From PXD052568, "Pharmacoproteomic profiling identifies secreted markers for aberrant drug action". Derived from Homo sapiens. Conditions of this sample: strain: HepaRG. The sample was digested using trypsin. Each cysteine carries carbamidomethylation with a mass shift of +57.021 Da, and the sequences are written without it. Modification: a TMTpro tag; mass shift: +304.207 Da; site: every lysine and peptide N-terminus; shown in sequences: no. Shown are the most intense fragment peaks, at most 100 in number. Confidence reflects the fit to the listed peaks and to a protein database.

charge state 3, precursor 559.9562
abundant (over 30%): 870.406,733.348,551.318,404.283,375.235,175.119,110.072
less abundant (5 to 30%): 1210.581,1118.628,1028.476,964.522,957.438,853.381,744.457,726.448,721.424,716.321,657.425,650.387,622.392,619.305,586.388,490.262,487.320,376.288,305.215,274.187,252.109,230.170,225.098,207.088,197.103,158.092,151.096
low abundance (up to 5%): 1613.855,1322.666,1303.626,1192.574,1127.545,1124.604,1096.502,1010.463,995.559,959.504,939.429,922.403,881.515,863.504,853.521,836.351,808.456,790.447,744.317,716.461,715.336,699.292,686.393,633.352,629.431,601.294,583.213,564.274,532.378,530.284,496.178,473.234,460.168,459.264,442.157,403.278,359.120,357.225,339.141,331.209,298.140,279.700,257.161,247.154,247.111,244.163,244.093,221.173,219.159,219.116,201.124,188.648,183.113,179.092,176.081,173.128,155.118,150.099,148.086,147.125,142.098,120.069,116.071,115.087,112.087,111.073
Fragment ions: y1 +R = 175.119, y2 +V = 274.187, y3 +T = 375.235, y4 +D = 490.262, y5 +E = 619.305, y6 +N = 733.348, y7 +H = 870.406, y8 +S = 957.438, y9 +A = 1028.476, y10 +V = 1127.545, y10^2 = 564.274, b1 +V = 404.283, b2 +M(ox) = 551.318, b3 +V = 650.387, b4 +A = 721.424, b5 +S = 808.456, b7^2 +HN = 530.284, b9 +ED = 1303.626, y1-17 = 158.092, y2-17 = 257.161, y3-18 = 357.225, y4-17 = 473.234, y5-18 = 601.294, y6-18 = 715.336, y6-17 = 716.321, y7-17 = 853.381, y8-18 = 939.429, y9-18 = 1010.463, y11-64 = 1210.581, b2-64 = 487.320, b3-64 = 586.388, b4-64 = 657.425, b5-64 = 744.457, b5-18 = 790.447, b6-64 = 881.515, b7-64 = 995.559, b8-64 = 1124.604, a1 = 376.288, a3 = 622.392, internal-TV-28 = 173.128, internal-TV-18 = 183.113, internal-SH-28 = 197.103, internal-TV = 201.124, internal-SH-18 = 207.088, internal-M(ox)V-28 = 219.116, internal-SH = 225.098, internal-NE = 244.093, internal-M(ox)V = 247.111, internal-HN = 252.109, internal-SHN = 339.141, internal-NED = 359.120, internal-NEDT = 460.168, internal-HNED = 496.178, Imm-H = 110.072, Imm-R-17 = 112.087, intact tag = 305.215
Ranked matches:
- VM(ox)VASHNEDTVR (prob. 0.99)
Chemical formula: C63[13C]7H117N19[15N]2O24S
Precursor mass error: -0.5 ppm
Bonds covered: 11 of 11
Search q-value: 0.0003
Measured neutral mass: 1676.847 Da
Residues the ladder does not order: none